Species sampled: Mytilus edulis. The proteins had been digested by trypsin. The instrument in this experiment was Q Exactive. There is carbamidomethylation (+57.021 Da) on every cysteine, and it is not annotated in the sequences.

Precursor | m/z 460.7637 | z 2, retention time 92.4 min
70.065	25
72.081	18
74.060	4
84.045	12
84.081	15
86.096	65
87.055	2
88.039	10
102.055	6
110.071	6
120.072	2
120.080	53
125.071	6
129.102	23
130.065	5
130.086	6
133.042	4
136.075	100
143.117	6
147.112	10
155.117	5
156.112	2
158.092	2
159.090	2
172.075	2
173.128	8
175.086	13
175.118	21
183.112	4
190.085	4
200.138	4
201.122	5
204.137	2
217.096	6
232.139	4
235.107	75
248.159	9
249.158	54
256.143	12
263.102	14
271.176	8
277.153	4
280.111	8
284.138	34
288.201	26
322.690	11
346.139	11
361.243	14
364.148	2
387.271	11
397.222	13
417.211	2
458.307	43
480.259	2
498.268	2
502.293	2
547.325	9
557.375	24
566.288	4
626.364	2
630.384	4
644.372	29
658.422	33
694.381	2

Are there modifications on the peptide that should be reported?
None to report.

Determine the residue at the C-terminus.
R, arginine.

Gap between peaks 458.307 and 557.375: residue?
The gap comes to 99.068. The residue that fits is valine (V), residue mass 99.068.

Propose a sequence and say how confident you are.
DFTVAVLR
How sure: 0.99

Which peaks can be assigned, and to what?
a2 (235.107) | imm. L/I (86.096) | imm. F (120.080) | y4 (458.307) | y6 (658.422) | y2 (288.201) | y5 (557.375) | y1 (175.118) | imm. V (72.081) | b2 (263.102) | b3-18 (346.139) | y3 (387.271) | a1 (88.039) | y2-17 (271.176) | int. TV-28 (173.128) | int. TV (201.122) | imm. T (74.060) | int. TV-18 (183.112) | b3 (364.148) | y1-17 (158.092)

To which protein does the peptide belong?
PRKAR (MEDL_40463, A0A8S3T1H3), residues 15 to 22.